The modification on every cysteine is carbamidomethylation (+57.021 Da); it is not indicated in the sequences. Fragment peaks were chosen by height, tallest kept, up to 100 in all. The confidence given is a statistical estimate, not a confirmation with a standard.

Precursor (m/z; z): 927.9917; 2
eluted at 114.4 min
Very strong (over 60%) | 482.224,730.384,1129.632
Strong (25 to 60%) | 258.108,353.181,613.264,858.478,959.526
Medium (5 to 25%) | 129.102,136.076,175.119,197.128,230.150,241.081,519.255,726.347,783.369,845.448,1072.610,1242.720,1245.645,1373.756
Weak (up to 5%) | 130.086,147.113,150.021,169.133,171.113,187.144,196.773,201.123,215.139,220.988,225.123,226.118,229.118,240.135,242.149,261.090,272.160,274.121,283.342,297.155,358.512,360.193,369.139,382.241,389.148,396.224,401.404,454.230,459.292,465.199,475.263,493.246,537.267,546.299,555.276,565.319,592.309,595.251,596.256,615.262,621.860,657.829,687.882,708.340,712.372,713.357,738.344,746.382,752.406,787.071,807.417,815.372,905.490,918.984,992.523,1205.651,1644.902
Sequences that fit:
#1 (-17.03)-QLQEMLGLTKPSATQAR (0.99)
Mods: cyclisation to pyroglutamate on the N-terminus | Formula: C79H135N23O26S | Theoretical neutral mass: 1853.9669 Da | Precursor mass error: +1.0 ppm | Explained intensity: 79% | Bond coverage: 12 of 16 | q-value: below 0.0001 | Source protein: Protein transport protein SEC23 (sec23a, A0A8P4FZ68) | Organism: Dicentrarchus labrax
Explained peaks: y1 (175.119), y4 (475.263), y5 (546.299), y7 (730.384), y8 (858.478), y9 (959.526), y10 (1072.610), y11 (1129.632), y11++ (565.319), y12 (1242.720), y12++ (621.860), y13 (1373.756), b2 (225.123), b3 (353.181), b4 (482.224), b5 (613.264), b6 (726.347), b7 (783.369), y7-H2O (712.372), y7-NH3 (713.357), y15-NH3++ (807.417), b4-NH3 (465.199), b5-H2O (595.251), b6-H2O (708.340), a2 (197.128), a4 (454.230), p-H2O++ (918.984), int LG (171.113), int LT-CO (187.144), int LT (215.139), int TK (230.150), int LQ (242.149), int QE (258.108), int EM (261.090), int GLT (272.160), int QEM (389.148)

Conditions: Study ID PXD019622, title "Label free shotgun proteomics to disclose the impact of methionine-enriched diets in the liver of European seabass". The sample under study is from Dicentrarchus labrax. Experimental condition: material: liver; time: 85 days of feeding. enzyme=trypsin. Recorded on Q Exactive.